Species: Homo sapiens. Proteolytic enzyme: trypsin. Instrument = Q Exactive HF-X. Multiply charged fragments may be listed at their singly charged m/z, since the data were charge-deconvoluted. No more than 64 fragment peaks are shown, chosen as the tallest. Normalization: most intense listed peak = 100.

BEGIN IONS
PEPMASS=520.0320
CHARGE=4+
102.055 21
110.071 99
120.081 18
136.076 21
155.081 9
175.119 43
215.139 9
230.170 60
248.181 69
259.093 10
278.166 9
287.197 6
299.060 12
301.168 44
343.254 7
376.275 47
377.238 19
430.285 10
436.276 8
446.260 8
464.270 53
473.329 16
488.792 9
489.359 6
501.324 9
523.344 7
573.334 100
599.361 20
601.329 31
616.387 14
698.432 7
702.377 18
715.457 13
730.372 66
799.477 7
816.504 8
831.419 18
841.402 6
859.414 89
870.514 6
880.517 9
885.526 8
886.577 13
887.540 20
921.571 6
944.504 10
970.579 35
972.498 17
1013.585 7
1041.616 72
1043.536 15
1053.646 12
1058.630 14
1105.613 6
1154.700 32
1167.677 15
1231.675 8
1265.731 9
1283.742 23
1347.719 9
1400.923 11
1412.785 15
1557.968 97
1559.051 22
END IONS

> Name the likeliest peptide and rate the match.
(tmt)-FSHEEIAM(ox)ATVTALRR
Posterior probability: 0.99
Could also be: -

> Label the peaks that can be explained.
102.055 -> E immonium | 110.071 -> H immonium | 120.081 -> F immonium | 175.119 -> y1 | 230.170 -> whole tag | 259.093 -> EE internal | 301.168 -> b3++ | 377.238 -> b1 | 436.276 -> a2 | 446.260 -> b2-H2O | 464.270 -> b2 | 573.334 -> a3 | 599.361 -> y5-NH3 | 601.329 -> b3 | 616.387 -> y5 | 698.432 -> y6-NH3 | 702.377 -> a4 | 715.457 -> y6 | 730.372 -> b4 | 799.477 -> y7-NH3 | 816.504 -> y7 | 831.419 -> a5 | 841.402 -> b5-H2O | 859.414 -> b5 | 870.514 -> y8-NH3 | 887.540 -> y8 | 944.504 -> a6 | 970.579 -> y9-CH4SO | 972.498 -> b6 | 1041.616 -> y10-CH4SO | 1043.536 -> b7 | 1105.613 -> y10 | 1154.700 -> y11-CH4SO | 1283.742 -> y12-CH4SO | 1412.785 -> y13-CH4SO